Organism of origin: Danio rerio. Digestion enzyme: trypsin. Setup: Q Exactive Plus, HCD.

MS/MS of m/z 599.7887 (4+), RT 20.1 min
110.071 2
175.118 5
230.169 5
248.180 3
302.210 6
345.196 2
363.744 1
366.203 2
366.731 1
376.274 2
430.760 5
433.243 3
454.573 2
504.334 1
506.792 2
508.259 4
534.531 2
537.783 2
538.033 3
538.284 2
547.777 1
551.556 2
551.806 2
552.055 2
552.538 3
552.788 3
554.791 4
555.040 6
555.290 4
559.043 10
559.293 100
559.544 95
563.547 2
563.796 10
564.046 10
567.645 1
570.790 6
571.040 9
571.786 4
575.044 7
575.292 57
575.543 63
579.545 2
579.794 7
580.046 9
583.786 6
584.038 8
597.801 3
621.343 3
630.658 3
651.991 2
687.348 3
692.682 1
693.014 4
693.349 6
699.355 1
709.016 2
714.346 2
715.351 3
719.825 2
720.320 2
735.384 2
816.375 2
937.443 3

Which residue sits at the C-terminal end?
Arginine (R)

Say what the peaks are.
y1 at 175.118; whole tag at 230.169; y3^2+ at 302.210; b1 at 345.196; y4^2+ at 366.731; y5^2+ at 430.760; b2 at 508.259; parent-H3PO4^4+ at 575.292; parent-H3PO4^4+ isotope at 575.543; parent-CH4SO^4+ at 583.786; parent-CH4SO^4+ isotope at 584.038; b3 at 621.343; b10-H3PO4^2+ at 719.825; b10-H3PO4^2+ isotope at 720.320; b4 at 735.384; b6 at 937.443

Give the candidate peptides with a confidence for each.
(tmt)-DYLNSDREM(ox)S(ph)QEAK(tmt)R, high, 90%; alternatively (tmt)-DYLNS(ph)DREM(ox)SQEAK(tmt)R, very low, 5%
The fragments leave the site open.

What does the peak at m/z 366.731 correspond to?
Assignment for m/z 366.731: y4^2+, i.e. the last 4 residues (EAKR), charge 2+.

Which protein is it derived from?
THO complex subunit 2 (thoc2, F1QXF4), residues 1460 to 1474.

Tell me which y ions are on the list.
y1, y3, y4 and y5.

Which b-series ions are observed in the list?
b1, b2, b3, b4 and b6.